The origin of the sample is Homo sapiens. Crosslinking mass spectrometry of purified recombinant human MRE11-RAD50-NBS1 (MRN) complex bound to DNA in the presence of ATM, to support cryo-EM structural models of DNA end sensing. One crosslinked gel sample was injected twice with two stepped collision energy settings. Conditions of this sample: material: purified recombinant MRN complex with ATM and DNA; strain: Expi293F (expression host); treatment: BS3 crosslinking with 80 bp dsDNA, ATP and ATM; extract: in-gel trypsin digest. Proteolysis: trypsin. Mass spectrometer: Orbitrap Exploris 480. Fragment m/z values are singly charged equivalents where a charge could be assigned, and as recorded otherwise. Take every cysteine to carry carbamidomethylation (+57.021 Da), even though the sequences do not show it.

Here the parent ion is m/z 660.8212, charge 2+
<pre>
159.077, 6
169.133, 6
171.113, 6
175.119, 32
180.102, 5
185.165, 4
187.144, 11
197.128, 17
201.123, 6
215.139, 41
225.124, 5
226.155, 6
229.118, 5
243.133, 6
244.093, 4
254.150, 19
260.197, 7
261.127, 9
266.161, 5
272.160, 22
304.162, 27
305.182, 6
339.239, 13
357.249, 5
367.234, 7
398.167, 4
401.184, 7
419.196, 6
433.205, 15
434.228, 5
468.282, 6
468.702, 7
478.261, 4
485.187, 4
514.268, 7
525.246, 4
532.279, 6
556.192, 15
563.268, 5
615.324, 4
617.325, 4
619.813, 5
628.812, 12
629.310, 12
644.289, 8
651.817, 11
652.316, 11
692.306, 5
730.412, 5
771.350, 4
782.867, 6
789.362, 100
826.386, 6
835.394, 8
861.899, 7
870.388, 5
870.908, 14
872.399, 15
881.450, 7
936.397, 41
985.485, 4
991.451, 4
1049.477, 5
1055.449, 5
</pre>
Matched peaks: 159.077 = int. GT; 171.113 = b2; 187.144 = int. TI-CO; 197.128 = int. TI-H2O; 201.123 = y2-NH3; 215.139 = int. TI; 254.150 = b3-H2O; 261.127 = int. IM[Oxidation]; 272.160 = b3; 305.182 = y3; 367.234 = b4-H2O; 419.196 = int. GTIM[Oxidation]; 434.228 = y4; 468.282 = b5-CH4SO; 468.702 = y8²⁺; 485.187 = int. PEEE; 514.268 = b5-H2O; 525.246 = y9²⁺; 532.279 = b5; 563.268 = y5; 651.817 = parent-H2O²⁺; 652.316 = parent-H2O²⁺ M+1; 692.306 = y6; 771.350 = y7-H2O; 789.362 = y7; 872.399 = y8-CH4SO; 936.397 = y8; 985.485 = y9-CH4SO; 1049.477 = y9
First choice: LGTIM[Oxidation]PEEESAK [0.99]
Molecular formula: C55H93N13O22S
Precursor mass error: -0.0 ppm
Backbone bonds with an ion: 8 of 11
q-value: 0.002
Species: Homo sapiens
Cleavage: one end was not made by the enzyme
Order not shown by the fragments: L1-G2, S10-K12